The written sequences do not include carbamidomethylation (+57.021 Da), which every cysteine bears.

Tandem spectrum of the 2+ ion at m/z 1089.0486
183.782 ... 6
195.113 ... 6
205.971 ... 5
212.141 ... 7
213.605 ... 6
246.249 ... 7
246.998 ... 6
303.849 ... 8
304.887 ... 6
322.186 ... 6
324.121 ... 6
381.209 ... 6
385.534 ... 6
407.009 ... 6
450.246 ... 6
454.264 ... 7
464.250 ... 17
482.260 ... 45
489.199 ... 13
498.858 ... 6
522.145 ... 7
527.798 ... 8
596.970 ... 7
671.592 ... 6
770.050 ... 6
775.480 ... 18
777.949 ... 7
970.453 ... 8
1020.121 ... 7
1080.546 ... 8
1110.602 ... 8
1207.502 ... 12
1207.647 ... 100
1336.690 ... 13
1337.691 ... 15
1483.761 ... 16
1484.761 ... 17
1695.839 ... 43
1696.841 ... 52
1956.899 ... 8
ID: [Gln->pyro-Glu]-QIKEPDFEPGYDVLLQFR
Est. probability: 90%
Mods: cyclisation to pyroglutamate on the N-terminus; Calculated mass: 2176.0841 Da; Matched intensity: 72%; Bond coverage: 8 of 17; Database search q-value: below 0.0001; Protein: Putative complex I protein (CTHT_0052220, G0SDL6); Residues: 74-91; Species: Chaetomium thermophilum; Order not shown by the fragments: Q1-E4, P5-D6, G10-D12, V13-L15, F17-R18
Interpreted peaks: 322.19: y2 | 450.25: y3 | 775.48: y6 | 1110.60: y9 | 1207.65: y10 | 1336.69: y11 | 1483.76: y12 | 1695.84: y14 | 482.26: b4 | 970.45: b8 | 464.25: b4-H2O | 454.26: a4 | 1080.55: prec-NH3(2+) | 489.20: int. EPDF | 1337.69: y11 13C | 1484.76: y12 13C | 1696.84: y14 13C

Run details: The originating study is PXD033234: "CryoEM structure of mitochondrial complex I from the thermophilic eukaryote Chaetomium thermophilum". Origin (species): Thermochaetoides thermophila. Sample details: material: purified mitochondrial complex I. Digested with trypsin. Mass spectrometer: Orbitrap Fusion Lumos. Fragmentation method: HCD.